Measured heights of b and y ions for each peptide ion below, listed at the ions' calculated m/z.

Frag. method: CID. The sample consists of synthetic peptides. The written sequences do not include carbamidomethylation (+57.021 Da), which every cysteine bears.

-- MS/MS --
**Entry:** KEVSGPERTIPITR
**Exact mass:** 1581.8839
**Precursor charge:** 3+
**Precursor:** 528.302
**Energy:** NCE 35
MZ, int %, assignment
243.6554, 7, y4(2+)
300.1974, 2, y5(2+)
389.2507, 1, y3
442.2352, 8, b8(2+)
486.3035, 100, y4
493.2931, 9, y8(2+)
541.8195, 6, y9(2+)
549.3011, 47, b10(2+)
599.3875, 4, y5
613.8462, 1, y11(2+)
700.4352, 6, y6
727.3621, 2, b7
984.5109, 1, b9
1097.5950, 2, b10

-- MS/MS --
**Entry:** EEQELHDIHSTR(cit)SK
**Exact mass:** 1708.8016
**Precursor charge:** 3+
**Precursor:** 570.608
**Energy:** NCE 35
MZ, int %, assignment
234.1448, 33, y2
259.0925, 5, b2
358.6879, 18, y6(2+)
387.1510, 1, b3
415.2299, 100, y7(2+)
441.1854, 1, b7(2+)
472.7434, 14, y8(2+)
492.2776, 5, y4
497.7274, 16, b8(2+)
516.1936, 4, b4
541.2729, 44, y9(2+)
579.3097, 27, y5
597.8149, 31, y10(2+)
609.7729, 4, b10(2+)
629.2777, 3, b5
662.3362, 26, y11(2+)
716.3686, 7, y6
726.3655, 31, y12(2+)
738.8393, 1, b12(2+)
766.3366, 4, b6
782.3553, 8, b13(2+)
790.8868, 2, y13(2+)
829.4526, 2, y7
881.3635, 27, b7
944.4796, 1, y8
994.4476, 4, b8

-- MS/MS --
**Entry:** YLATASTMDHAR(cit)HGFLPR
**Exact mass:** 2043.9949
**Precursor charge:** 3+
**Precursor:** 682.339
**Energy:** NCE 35
MZ, int %, assignment
277.1547, 13, b2
348.1918, 3, b3
363.7059, 10, y6(2+)
449.2395, 2, b4
477.7670, 1, y8(2+)
520.2766, 3, b5
532.3242, 2, y4
546.2965, 4, y9(2+)
581.7635, 1, b11(2+)
589.3456, 4, y5
603.8100, 2, y10(2+)
660.3061, 6, b12(2+)
669.3302, 6, y11(2+)
719.8541, 7, y12(2+)
726.4045, 9, y6
757.3463, 2, b14(2+)
763.3701, 27, y13(2+)
798.8886, 21, y14(2+)
849.4125, 33, y15(2+)
884.9310, 100, y16(2+)
887.4225, 2, b16(2+)
941.4730, 4, y17(2+)
954.4237, 1, b9
1091.4827, 1, b10

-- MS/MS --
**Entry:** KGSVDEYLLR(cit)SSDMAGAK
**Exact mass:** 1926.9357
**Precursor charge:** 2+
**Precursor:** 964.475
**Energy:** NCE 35
MZ, int %, assignment
346.2085, 3, y4
372.2242, 1, b4
477.2490, 27, y5
487.2511, 14, b5
592.2759, 4, y6
616.2937, 7, b6
679.3079, 10, y7
766.3400, 100, y8
779.3570, 6, b7
891.4224, 3, b17(2+)
892.4411, 17, b8
900.4276, 6, y17(2+)
923.4251, 14, y9
1005.5251, 25, b9
1036.5092, 6, y10
1149.5933, 5, y11
1162.6102, 10, b10
1249.6423, 2, b11
1312.6566, 5, y12
1441.6991, 8, y13
1451.7013, 11, b13
1582.7417, 1, b14
1653.7788, 2, b15
1799.8480, 1, y17